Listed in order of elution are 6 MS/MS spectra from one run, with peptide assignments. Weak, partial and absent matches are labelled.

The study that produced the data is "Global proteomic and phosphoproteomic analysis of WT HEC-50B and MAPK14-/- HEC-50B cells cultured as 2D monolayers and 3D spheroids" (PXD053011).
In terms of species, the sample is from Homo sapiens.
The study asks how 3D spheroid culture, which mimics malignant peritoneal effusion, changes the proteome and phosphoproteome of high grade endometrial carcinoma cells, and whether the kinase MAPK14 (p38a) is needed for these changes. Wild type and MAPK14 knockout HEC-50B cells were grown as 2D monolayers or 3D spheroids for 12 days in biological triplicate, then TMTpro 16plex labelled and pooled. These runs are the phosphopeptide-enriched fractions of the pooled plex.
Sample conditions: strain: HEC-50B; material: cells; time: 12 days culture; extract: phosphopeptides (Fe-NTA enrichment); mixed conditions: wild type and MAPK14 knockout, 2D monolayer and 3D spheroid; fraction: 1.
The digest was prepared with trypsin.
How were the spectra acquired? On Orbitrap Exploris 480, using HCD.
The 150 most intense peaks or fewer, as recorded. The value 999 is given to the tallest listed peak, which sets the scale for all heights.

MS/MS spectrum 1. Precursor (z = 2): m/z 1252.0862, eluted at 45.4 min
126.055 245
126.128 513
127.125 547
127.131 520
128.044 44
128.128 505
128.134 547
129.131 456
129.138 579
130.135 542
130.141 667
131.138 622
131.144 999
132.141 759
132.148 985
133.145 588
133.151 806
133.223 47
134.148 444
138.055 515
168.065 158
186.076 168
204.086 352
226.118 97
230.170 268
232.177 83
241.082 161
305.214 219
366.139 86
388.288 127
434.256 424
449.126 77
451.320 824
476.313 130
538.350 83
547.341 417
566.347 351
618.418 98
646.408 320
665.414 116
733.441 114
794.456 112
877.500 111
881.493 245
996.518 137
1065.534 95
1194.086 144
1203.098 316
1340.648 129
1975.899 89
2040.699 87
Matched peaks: 451.320 y1 +K[TMTpro]; 566.347 y2 +D; 665.414 y3 +V; 794.456 y4 +E; 881.493 y5 +S; 996.518 y6 +D; 434.256 b1 +[TMTpro]-E; 547.341 b2 +L; 646.408 b3 +V; 733.441 b4 +S; 1340.648 b11; 1065.534 y7-H3PO4; 618.418 a3; 1203.098 precursor-H3PO4(2+); 305.214 whole tag; 126.128 reporter ion; 127.125 reporter ion; 127.131 reporter ion; 128.128 reporter ion; 128.134 reporter ion; 129.131 reporter ion; 129.138 reporter ion; 130.135 reporter ion; 130.141 reporter ion; 131.138 reporter ion; 131.144 reporter ion; 132.141 reporter ion; 132.148 reporter ion; 133.145 reporter ion; 133.151 reporter ion; 134.148 reporter ion
Interpretation: [TMTpro]-ELVSSSSSGSDS[Phospho]DSEVDK[TMTpro]
Probability correct: 90%
Explained intensity: 82%; Protein: Activated RNA polymerase II transcriptional coactivator p15 (SUB1, P53999); Species: Homo sapiens

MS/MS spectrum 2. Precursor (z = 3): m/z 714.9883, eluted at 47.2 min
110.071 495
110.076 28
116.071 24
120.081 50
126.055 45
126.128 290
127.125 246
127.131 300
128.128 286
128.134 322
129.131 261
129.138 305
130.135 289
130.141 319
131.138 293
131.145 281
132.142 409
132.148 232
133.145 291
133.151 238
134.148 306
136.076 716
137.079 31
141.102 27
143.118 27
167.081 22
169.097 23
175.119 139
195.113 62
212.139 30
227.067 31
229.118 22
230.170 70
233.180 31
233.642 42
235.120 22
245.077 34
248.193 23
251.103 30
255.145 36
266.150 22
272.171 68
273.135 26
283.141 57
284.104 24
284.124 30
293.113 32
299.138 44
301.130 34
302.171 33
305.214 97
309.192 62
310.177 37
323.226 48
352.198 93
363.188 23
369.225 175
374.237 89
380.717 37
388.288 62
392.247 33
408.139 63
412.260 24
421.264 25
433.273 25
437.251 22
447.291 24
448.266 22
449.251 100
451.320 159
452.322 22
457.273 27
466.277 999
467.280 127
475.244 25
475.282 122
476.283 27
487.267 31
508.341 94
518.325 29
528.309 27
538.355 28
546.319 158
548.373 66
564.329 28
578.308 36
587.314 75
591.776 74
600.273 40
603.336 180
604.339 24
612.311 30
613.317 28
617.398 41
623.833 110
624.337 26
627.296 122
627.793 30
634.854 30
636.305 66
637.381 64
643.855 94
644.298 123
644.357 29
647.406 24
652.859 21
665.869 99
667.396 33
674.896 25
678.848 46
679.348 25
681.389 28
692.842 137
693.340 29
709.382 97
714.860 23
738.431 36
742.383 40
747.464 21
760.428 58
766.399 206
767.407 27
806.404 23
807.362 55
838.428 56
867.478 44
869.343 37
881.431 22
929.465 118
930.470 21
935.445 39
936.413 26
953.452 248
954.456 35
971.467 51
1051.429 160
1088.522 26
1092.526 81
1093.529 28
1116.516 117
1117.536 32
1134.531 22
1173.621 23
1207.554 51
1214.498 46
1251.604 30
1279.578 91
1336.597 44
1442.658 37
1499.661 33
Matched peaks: 175.119 y1 +R; 272.171 y2 +P; 369.225 y3 +P; 466.277 y4 +P; 233.642 y4(2+); 603.336 y5 +H; 302.171 y5(2+); 766.399 y6 +Y; 929.465 y7 +Y; 1092.526 y8 +Y; 1207.554 y9 +D; 1336.597 y10 +E; 1499.661 y11 +Y; 392.247 b1 +[TMTpro]-S; 644.298 b3 +T[Phospho]A; 807.362 b4 +Y; 936.413 b5 +E; 1051.429 b6 +D; 1214.498 b7 +Y; 255.145 y2-NH3; 352.198 y3-NH3; 448.266 y4-H2O; 449.251 y4-NH3; 475.282 b2-H3PO4; 546.319 b3-H3PO4; 709.382 b4-H3PO4; 838.428 b5-H3PO4; 953.452 b6-H3PO4; 1116.516 b7-H3PO4; 1279.578 b8-H3PO4; 195.113 PP internal; 227.067 ED-H2O internal; 235.120 HP internal; 245.077 ED internal; 273.135 YH-CO internal; 293.113 YE internal; 301.130 YH internal; 408.139 YED internal; 110.071 imm H; 136.076 imm Y; 305.214 whole tag; 126.128 reporter ion; 127.125 reporter ion; 127.131 reporter ion; 128.128 reporter ion; 128.134 reporter ion; 129.131 reporter ion; 129.138 reporter ion; 130.135 reporter ion; 130.141 reporter ion; 131.138 reporter ion; 131.145 reporter ion; 132.142 reporter ion; 132.148 reporter ion; 133.145 reporter ion; 133.151 reporter ion; 134.148 reporter ion; 137.079 imm Y iso1; 467.280 y4 iso1; 476.283 b2-H3PO4 iso1; 604.339 y5 iso1; 767.407 y6 iso1; 930.470 y7 iso1; 954.456 b6-H3PO4 iso1; 1093.529 y8 iso1
Interpretation: [TMTpro]-ST[Phospho]AYEDYYYHPPPR
Probability correct: 65%
Could also be: [TMTpro]-S[Phospho]TAYEDYYYHPPPR (confidence 35%)
Same sequence; the site is what is uncertain.
Protein: Heterogeneous nuclear ribonucleoprotein R (HNRNPR, O43390); Species: Homo sapiens

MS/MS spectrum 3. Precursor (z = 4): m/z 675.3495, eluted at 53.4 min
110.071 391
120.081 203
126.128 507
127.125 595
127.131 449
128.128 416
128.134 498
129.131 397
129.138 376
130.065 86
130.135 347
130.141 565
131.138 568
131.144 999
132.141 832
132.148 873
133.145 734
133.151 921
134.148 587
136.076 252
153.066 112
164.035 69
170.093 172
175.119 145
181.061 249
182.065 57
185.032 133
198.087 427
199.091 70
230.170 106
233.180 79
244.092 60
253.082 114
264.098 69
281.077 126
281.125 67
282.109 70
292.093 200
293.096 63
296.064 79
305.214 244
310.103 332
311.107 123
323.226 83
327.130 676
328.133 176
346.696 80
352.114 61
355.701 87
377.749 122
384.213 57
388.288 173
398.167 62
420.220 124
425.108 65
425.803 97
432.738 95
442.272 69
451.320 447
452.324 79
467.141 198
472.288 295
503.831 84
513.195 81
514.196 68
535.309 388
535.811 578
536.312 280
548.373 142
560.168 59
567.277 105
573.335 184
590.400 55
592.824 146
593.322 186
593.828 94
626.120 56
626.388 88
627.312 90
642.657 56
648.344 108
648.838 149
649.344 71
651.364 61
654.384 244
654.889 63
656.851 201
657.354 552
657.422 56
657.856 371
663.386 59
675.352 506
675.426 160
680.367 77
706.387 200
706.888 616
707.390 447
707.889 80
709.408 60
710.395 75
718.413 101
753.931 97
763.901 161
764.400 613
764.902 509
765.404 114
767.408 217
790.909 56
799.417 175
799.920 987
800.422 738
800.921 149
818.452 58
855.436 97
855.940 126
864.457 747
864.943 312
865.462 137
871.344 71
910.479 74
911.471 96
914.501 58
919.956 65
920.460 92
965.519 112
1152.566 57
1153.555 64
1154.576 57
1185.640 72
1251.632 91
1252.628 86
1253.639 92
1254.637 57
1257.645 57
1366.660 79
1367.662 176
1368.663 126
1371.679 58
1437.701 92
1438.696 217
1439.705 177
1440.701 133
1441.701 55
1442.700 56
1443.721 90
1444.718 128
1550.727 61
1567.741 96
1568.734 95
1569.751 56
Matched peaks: 175.119 y1 +R; 472.288 y4 +PSL; 573.335 y5 +T; 710.395 y6 +H; 355.701 y6(2+); 384.213 y7(2+) +G; 432.738 y8(2+) +P; 965.519 y9 +T; 425.803 b2(2+) +[TMTpro]-K[TMTpro]L; 346.696 y6-H2O(2+); 503.831 b4-H3PO4(2+); 654.384 b6-H3PO4(2+); 718.413 b7-H3PO4(2+); 753.931 b8-H3PO4(2+); 818.452 b9-H3PO4(2+); 1253.639 b17-H2O(2+); 675.352 precursor(4+); 110.071 imm H; 305.214 whole tag; 126.128 reporter ion; 127.125 reporter ion; 127.131 reporter ion; 128.128 reporter ion; 128.134 reporter ion; 129.131 reporter ion; 129.138 reporter ion; 130.135 reporter ion; 130.141 reporter ion; 131.138 reporter ion; 131.144 reporter ion; 132.141 reporter ion; 132.148 reporter ion; 133.145 reporter ion; 133.151 reporter ion; 134.148 reporter ion; 654.889 b6-H3PO4(2+) iso1
Interpretation: [TMTpro]-K[TMTpro]LS[Phospho]SWDQAETPGHTPSLR
Probability correct: 55%
Could also be: [TMTpro]-K[TMTpro]LSS[Phospho]WDQAETPGHTPSLR (confidence 45%)
Same sequence; the site is what is uncertain.
Protein: Splicing factor 3B subunit 1 (SF3B1, O75533); Species: Homo sapiens

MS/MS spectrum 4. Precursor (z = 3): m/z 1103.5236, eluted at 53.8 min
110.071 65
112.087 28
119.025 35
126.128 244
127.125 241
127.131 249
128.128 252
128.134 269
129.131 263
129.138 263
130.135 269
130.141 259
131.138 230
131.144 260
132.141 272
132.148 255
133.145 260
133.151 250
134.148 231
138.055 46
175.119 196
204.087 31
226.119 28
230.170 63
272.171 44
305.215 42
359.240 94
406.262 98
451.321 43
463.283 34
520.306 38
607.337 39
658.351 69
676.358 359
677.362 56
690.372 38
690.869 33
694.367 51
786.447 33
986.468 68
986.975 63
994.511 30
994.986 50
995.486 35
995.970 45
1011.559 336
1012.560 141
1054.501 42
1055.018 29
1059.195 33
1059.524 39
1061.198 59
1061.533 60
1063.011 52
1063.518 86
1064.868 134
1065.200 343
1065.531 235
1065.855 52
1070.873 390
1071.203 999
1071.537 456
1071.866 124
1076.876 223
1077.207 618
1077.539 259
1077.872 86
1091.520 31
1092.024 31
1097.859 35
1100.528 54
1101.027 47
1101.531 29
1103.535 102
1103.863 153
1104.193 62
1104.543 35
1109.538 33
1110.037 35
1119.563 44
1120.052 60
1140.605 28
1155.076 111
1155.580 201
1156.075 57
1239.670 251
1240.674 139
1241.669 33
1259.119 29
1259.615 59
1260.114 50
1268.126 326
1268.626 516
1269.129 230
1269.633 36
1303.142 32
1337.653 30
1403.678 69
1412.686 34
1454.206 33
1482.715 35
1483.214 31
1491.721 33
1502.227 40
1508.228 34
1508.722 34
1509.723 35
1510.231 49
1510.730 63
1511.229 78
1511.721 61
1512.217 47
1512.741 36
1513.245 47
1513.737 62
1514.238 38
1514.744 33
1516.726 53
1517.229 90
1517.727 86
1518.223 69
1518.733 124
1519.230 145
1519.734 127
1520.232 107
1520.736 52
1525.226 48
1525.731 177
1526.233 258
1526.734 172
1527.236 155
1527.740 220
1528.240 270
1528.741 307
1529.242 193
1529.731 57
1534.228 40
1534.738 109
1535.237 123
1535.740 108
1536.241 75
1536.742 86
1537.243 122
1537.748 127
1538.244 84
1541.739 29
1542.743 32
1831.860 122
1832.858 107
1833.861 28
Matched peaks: 175.119 y1 +R; 359.240 y3 +AI; 786.447 y7; 1011.559 y9 +PQ; 1140.605 y10 +E; 1239.670 y11 +V; 1831.860 y16; 1063.011 y18(2+) +HR; 1119.563 y19(2+) +L; 1155.076 y20(2+) +A; 1268.126 y22(2+) +PE; 406.262 b1 +[TMTpro]-T; 463.283 b2 +G; 520.306 b3 +G; 607.337 b4 +S; 1054.501 y18-NH3(2+); 1259.119 y22-H2O(2+); 1259.615 y22-NH3(2+); 676.358 b5-H3PO4; 690.372 b11-H3PO4(2+); 986.468 b16-H3PO4(2+); 1100.528 b18-H3PO4(2+); 1070.873 precursor-H3PO4(3+); 1097.859 precursor-NH3(3+); 1103.535 precursor(3+); 226.119 PQ internal; 110.071 imm H; 112.087 imm R-NH3; 305.215 whole tag; 126.128 reporter ion; 127.125 reporter ion; 127.131 reporter ion; 128.128 reporter ion; 128.134 reporter ion; 129.131 reporter ion; 129.138 reporter ion; 130.135 reporter ion; 130.141 reporter ion; 131.138 reporter ion; 131.144 reporter ion; 132.141 reporter ion; 132.148 reporter ion; 133.145 reporter ion; 133.151 reporter ion; 134.148 reporter ion; 677.362 b5-H3PO4 iso1; 690.869 b11-H3PO4(2+) iso1; 986.975 b16-H3PO4(2+) iso1; 1012.560 y9 iso1; 1063.518 y18(2+) iso1; 1071.203 precursor-H3PO4(3+) iso1; 1071.537 precursor-H3PO4(3+) iso2; 1071.866 precursor-H3PO4(3+) iso3; 1101.027 b18-H3PO4(2+) iso1; 1101.531 b18-H3PO4(2+) iso2; 1103.863 precursor(3+) iso1; 1104.193 precursor(3+) iso2; 1155.580 y20(2+) iso1; 1156.075 y20(2+) iso2; 1240.674 y11 iso1; 1241.669 y11 iso2; 1260.114 y22-NH3(2+) iso1; 1268.626 y22(2+) iso1; 1269.129 y22(2+) iso2; 1269.633 y22(2+) iso3; 1832.858 y16 iso1; 1833.861 y16 iso2
Interpretation: [TMTpro]-TGGSS[Phospho]PEALHRPYGC[Carbamidomethyl]DVEPQALNEAIR
Probability correct: 99%
Explained intensity: 59%; Protein: Tyrosine-protein kinase ABL2 (ABL2, P42684); Species: Homo sapiens

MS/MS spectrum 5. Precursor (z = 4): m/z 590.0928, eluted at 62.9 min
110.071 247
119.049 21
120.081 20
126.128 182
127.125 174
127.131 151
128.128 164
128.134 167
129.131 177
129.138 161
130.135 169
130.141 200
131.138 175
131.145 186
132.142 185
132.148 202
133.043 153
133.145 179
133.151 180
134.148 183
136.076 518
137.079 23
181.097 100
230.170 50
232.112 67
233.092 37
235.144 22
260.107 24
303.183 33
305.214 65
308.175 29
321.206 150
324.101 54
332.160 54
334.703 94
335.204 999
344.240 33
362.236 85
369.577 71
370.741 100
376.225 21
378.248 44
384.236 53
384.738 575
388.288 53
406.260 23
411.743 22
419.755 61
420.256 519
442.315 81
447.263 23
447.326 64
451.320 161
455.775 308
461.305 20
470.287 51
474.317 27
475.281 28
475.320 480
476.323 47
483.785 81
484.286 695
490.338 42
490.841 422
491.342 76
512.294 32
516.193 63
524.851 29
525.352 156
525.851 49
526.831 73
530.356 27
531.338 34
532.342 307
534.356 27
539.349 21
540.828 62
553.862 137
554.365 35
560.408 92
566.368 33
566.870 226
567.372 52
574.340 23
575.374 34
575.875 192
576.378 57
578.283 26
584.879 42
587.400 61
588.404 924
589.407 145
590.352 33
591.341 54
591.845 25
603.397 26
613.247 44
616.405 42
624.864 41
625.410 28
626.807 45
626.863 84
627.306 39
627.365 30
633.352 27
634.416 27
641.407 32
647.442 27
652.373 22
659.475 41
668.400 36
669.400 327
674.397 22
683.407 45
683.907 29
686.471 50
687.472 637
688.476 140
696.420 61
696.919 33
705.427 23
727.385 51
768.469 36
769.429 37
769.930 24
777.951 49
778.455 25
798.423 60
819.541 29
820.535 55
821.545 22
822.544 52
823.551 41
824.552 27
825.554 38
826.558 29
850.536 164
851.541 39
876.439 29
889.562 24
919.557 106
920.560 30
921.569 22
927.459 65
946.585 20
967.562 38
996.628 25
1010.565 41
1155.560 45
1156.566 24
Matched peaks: 451.320 y1 +K[TMTpro]; 442.315 y2(2+) +K[TMTpro]; 490.841 y3(2+) +P; 574.340 y4(2+) +S[Phospho]; 624.864 y5(2+) +T; 674.397 y6(2+) +V; 362.236 b1 +[TMTpro]-G; 475.320 b2 +L; 588.404 b3 +I; 687.472 b4 +V; 850.536 b5 +Y; 1010.565 b6 +C[Carbamidomethyl]; 525.352 y4-H3PO4(2+); 575.875 y5-H3PO4(2+); 625.410 y6-H3PO4(2+); 705.427 y7-H3PO4(2+); 447.326 a2; 560.408 a3; 659.475 a4; 822.544 a5; 376.225 IVY internal; 133.043 imm C(cam); 136.076 imm Y; 305.214 whole tag; 126.128 reporter ion; 127.125 reporter ion; 127.131 reporter ion; 128.128 reporter ion; 128.134 reporter ion; 129.131 reporter ion; 129.138 reporter ion; 130.135 reporter ion; 130.141 reporter ion; 131.138 reporter ion; 131.145 reporter ion; 132.142 reporter ion; 132.148 reporter ion; 133.145 reporter ion; 133.151 reporter ion; 134.148 reporter ion; 137.079 imm Y iso1; 476.323 b2 iso1; 491.342 y3(2+) iso1; 525.851 y4-H3PO4(2+) iso1; 576.378 y5-H3PO4(2+) iso1; 589.407 b3 iso1; 688.476 b4 iso1; 823.551 a5 iso1; 824.552 a5 iso2; 851.541 b5 iso1
Interpretation: [TMTpro]-GLIVYC[Carbamidomethyl]VTS[Phospho]PK[TMTpro]K[TMTpro]
Probability correct: 98%
Explained intensity: 49%; Protein: Rap guanine nucleotide exchange factor 6 (RAPGEF6, Q8TEU7); Species: Homo sapiens

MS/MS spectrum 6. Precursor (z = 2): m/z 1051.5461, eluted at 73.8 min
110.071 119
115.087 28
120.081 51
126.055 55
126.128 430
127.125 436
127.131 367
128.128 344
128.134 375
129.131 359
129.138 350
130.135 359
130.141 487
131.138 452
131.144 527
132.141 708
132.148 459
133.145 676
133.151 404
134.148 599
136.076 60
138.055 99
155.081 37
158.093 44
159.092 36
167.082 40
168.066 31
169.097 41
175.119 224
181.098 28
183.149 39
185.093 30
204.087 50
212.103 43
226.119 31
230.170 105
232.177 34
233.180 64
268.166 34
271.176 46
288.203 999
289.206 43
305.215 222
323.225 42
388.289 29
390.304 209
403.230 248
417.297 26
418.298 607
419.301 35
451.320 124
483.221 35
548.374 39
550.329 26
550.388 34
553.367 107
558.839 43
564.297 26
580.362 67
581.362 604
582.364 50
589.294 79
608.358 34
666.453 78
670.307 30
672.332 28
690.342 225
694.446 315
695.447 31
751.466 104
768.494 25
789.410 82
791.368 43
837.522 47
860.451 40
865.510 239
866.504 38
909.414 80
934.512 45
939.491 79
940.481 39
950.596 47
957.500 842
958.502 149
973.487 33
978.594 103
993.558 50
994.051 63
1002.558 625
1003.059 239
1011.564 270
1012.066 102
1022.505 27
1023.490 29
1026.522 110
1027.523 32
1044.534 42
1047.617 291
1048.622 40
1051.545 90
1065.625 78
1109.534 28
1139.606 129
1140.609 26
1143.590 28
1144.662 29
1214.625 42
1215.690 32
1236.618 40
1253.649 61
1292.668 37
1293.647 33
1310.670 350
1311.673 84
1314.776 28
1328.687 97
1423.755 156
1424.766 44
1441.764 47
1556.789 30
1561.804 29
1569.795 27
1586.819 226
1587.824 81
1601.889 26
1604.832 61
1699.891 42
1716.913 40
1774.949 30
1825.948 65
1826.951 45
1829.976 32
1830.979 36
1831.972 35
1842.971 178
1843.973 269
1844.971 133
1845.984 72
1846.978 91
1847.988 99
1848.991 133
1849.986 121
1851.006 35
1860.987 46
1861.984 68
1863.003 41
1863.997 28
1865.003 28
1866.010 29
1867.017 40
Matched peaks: 175.119 y1 +R; 288.203 y2 +L; 403.230 y3 +D; 589.294 y5 +AD; 690.342 y6 +T; 789.410 y7 +V; 860.451 y8 +A; 957.500 y9 +P; 418.298 b1 +[TMTpro]-L; 581.362 b2 +Y; 694.446 b3 +I; 751.466 b4 +G; 865.510 b5 +N; 978.594 b6 +L; 158.093 y1-NH3; 271.176 y2-NH3; 672.332 y6-H2O; 939.491 y9-H2O; 940.481 y9-NH3; 1026.522 y10-H3PO4; 1139.606 y11-H3PO4; 1253.649 y12-H3PO4; 1310.670 y13-H3PO4; 1423.755 y14-H3PO4; 1586.819 y15-H3PO4; 1047.617 b7-H3PO4; 1144.662 b8-H3PO4; 1314.776 b10-H3PO4; 1601.889 b13-H3PO4; 1716.913 b14-H3PO4; 390.304 a1; 553.367 a2; 666.453 a3; 950.596 a6; 1002.558 precursor-H3PO4(2+); 1051.545 precursor(2+); 169.097 PA internal; 268.166 PAV internal; 136.076 imm Y; 305.215 whole tag; 126.128 reporter ion; 127.125 reporter ion; 127.131 reporter ion; 128.128 reporter ion; 128.134 reporter ion; 129.131 reporter ion; 129.138 reporter ion; 130.135 reporter ion; 130.141 reporter ion; 131.138 reporter ion; 131.144 reporter ion; 132.141 reporter ion; 132.148 reporter ion; 133.145 reporter ion; 133.151 reporter ion; 134.148 reporter ion; 289.206 y2 iso1; 419.301 b1 iso1; 582.364 b2 iso1; 695.447 b3 iso1; 958.502 y9 iso1; 1003.059 precursor-H3PO4(2+) iso1; 1027.523 y10-H3PO4 iso1; 1048.622 b7-H3PO4 iso1; 1140.609 y11-H3PO4 iso1; 1311.673 y13-H3PO4 iso1; 1424.766 y14-H3PO4 iso1; 1587.824 y15-H3PO4 iso1
Interpretation: [TMTpro]-LYIGNLS[Phospho]PAVTADDLR
Probability correct: 99%
Explained intensity: 77%; Protein: Insulin-like growth factor 2 mRNA-binding protein 2 (IGF2BP2, Q9Y6M1); Species: Homo sapiens